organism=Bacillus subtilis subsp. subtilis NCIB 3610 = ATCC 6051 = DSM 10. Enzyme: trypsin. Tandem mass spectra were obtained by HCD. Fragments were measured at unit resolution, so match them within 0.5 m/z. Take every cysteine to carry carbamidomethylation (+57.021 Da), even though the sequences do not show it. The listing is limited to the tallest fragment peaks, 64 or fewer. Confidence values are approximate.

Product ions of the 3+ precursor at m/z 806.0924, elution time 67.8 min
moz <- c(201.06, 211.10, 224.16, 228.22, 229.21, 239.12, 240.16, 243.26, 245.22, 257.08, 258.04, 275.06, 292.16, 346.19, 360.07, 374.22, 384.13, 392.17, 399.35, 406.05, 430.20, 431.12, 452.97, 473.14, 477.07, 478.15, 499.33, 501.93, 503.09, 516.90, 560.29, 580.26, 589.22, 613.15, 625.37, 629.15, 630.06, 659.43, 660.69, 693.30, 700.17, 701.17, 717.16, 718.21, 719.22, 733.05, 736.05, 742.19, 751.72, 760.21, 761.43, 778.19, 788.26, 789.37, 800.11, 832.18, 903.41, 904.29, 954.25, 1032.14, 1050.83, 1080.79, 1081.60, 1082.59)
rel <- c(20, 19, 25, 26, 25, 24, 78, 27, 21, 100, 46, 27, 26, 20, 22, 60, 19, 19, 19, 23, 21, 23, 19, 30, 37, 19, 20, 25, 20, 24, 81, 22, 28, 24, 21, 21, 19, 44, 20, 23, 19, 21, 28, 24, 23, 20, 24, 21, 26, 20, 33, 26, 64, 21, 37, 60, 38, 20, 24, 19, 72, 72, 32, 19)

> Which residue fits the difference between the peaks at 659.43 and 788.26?
Observed difference: 128.83. Matching residue: glutamate (E). Residue mass: 129.04.

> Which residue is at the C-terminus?
Lysine (K).

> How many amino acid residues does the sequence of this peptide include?
Length: 22 residues.

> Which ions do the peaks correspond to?
275.06 y2 +QK, 374.22 y3 +V, 473.14 y4 +V, 560.29 y5 +S, 659.43 y6 +V, 788.26 y7 +E, 903.41 y8 +D, 832.18 y14²⁺, 1032.14 y18²⁺, 1080.79 y19²⁺ +P, 257.08 b3 +QGA, 625.37 b7, 239.12 b3-H2O, 800.11 precursor-H2O³⁺, 789.37 y7 isotope, 904.29 y8 isotope

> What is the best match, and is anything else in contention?
QGAPSAIEKLEELFDEVSVVQK
Conf.: 99%
Other candidates: none found

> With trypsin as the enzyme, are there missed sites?
Missed cleavages: 1; C-terminal to K9.

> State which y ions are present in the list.
y2, y3, y4, y5, y6, y7, y8, y14, y18 and y19.